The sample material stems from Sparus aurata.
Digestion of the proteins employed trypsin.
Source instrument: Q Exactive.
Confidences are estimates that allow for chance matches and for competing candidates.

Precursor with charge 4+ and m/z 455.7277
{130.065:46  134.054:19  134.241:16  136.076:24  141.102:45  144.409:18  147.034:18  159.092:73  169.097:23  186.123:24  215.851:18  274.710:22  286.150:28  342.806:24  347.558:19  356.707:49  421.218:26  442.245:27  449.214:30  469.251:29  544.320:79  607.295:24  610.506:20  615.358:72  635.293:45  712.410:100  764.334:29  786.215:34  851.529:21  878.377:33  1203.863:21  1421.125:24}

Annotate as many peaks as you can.
y5	544.320
y6 +A	615.358
y7 +P	712.410
y7^2	356.707
b2 +RE	286.150
b3 +Y	449.214
b4 +W	635.293
b5 +E	764.334
b6 +N	878.377
a3	421.218
a4	607.295
internal-PA-CO	141.102
internal-PA	169.097
internal-PASGR	469.251
imm Y	136.076
imm W	159.092

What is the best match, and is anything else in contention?
REYWENVMPASGRPK (99%)

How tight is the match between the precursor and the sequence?
Theoretical m/z = 455.7282, thus error = -1.0 ppm.

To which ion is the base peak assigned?
m/z: 712.410 | Ion: y7 | Description: the last 7 residues (PASGRPK), charge 1+